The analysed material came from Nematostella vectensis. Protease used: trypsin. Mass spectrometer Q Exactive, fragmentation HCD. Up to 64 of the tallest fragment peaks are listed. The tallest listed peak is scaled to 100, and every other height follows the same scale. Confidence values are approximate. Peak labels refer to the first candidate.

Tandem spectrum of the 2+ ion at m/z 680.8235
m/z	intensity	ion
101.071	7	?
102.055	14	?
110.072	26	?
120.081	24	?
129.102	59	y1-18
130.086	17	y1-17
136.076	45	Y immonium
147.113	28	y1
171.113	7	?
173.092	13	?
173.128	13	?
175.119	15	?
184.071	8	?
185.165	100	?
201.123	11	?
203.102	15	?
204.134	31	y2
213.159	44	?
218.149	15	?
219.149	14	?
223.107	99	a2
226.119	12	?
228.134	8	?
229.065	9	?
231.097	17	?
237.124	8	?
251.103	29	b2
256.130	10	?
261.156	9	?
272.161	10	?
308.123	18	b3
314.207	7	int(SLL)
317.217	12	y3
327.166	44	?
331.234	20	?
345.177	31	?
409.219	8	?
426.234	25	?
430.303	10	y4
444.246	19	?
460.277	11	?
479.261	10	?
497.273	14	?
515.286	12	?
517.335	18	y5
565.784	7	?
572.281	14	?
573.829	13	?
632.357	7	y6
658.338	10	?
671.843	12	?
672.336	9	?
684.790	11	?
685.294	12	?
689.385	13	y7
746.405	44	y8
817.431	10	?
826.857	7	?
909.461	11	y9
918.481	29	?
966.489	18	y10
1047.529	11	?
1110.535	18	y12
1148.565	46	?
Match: SYGSGYGGN(deam)SLLGK
Estimated probability: 99%
Runners-up: none close
Modifications: deamidation on N9
Monoisotopic mass: 1359.6307 Da
Error: +1.3 ppm
Share of listed intensity explained: 38%
Bond coverage: 12 of 13
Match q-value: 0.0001